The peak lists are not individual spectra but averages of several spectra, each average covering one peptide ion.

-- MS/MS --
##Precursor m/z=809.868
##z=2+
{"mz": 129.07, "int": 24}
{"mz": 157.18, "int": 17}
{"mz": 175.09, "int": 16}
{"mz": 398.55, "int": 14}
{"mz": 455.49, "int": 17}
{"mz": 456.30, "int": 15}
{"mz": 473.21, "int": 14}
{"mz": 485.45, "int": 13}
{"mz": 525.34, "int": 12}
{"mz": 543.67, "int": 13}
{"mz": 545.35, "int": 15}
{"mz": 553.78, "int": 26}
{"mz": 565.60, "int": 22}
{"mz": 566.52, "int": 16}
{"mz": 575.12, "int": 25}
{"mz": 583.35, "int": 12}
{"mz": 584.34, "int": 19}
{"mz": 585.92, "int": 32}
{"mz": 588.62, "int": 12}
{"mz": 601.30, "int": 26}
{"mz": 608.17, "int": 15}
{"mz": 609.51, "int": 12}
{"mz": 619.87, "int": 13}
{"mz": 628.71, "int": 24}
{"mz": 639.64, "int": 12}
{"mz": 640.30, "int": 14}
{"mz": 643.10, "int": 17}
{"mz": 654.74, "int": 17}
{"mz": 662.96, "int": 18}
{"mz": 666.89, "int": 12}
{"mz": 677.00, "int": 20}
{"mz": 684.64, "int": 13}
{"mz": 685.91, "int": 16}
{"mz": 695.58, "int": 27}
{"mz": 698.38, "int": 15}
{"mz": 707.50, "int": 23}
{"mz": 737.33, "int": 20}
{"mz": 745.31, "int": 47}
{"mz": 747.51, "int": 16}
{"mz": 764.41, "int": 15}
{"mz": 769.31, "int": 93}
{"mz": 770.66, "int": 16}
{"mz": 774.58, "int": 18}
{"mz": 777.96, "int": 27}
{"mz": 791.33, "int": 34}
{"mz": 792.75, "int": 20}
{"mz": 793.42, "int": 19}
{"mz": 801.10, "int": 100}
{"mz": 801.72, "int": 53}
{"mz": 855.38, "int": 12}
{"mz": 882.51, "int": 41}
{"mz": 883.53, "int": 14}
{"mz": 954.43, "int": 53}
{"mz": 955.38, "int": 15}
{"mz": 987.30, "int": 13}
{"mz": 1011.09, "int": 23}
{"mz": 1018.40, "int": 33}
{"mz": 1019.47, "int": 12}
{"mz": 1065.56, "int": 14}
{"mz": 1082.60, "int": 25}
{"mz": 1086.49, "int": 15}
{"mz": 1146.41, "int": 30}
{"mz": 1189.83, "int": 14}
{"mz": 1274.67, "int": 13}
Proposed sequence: QTDKQYYM(ox)NQQR
How sure: near certain, 99%
Explained intensity: 28% | Backbone bonds with an ion: 7 of 11 | Taxon: Escherichia coli | Order not shown by the fragments: Q1-T2, Y7-M8, N9-Q11
Assignments: 175.09: y(1)+; 473.21: b(4)+; 545.35: y(4)+; 583.35: b(5)-H2O+; 584.34: b(5)-NH3+; 601.30: b(5)+; 695.58: y(10)++; 764.41: b(6)+; 801.10: prec-H2O++; 801.72: prec-NH3++; 855.38: y(6)+; 1018.40: y(7)+; 1019.47: y(7)+ 13C; 1146.41: y(8)+; 1274.67: y(9)+

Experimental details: The biological material was derived from Escherichia coli. Method used for fragmentation: HCD. MS2 resolution: low (0.5 m/z tolerance).